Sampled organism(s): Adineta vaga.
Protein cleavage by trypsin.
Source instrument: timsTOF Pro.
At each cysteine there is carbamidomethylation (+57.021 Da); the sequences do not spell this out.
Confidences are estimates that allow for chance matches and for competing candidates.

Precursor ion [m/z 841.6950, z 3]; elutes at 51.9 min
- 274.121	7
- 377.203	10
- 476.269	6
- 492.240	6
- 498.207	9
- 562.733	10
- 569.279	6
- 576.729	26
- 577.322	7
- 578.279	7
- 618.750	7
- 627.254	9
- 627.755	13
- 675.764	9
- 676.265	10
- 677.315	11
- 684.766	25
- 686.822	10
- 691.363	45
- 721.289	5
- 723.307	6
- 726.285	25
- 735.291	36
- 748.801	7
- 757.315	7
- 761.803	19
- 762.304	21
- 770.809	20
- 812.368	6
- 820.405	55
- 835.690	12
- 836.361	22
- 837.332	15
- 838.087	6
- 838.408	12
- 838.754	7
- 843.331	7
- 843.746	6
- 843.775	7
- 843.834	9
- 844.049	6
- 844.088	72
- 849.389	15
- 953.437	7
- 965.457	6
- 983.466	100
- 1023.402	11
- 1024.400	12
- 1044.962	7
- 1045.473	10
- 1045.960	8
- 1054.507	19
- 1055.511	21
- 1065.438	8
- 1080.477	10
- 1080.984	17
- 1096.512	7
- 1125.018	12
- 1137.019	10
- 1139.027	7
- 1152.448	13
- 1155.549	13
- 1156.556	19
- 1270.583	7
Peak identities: 377.203 [y3] | 476.269 [y4] | 492.240 [b4] | 569.279 [y10-H2O++] | 576.729 [b9++] | 577.322 [y5] | 578.279 [y10++] | 627.254 [b10++] | 627.755 [b10++ M+1] | 675.764 [b11-H2O++] | 676.265 [b11-H2O++ M+1] | 677.315 [y12-H2O++] | 684.766 [b11++] | 691.363 [y6] | 726.285 [b12-H2O++] | 735.291 [b12++] | 761.803 [b13-H2O++] | 762.304 [b13-NH3++] | 770.809 [b13++] | 820.405 [y7] | 835.690 [p-H2O+++] | 837.332 [b7] | 843.331 [b14-H2O++] | 843.834 [b14-NH3++] | 965.457 [y8-H2O] | 983.466 [y8] | 1023.402 [b8] | 1024.400 [b17++] | 1054.507 [y9] | 1055.511 [y9 M+1] | 1065.438 [b18-NH3++] | 1080.477 [y18++] | 1080.984 [y18++ M+1] | 1152.448 [b9] | 1155.549 [y10] | 1270.583 [y11]
Rank 1: FDTKDDDWETDTAYENTVTEK, 0.99
Modifications: none
Elemental formula: C108H155N25O45
Calculated monoisotopic mass: 2522.0609 Da
Mass error: +0.9 ppm
Bonds covered: 14 of 20
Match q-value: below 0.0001
Order not fixed by the main ion series: F1-T3, T19-K21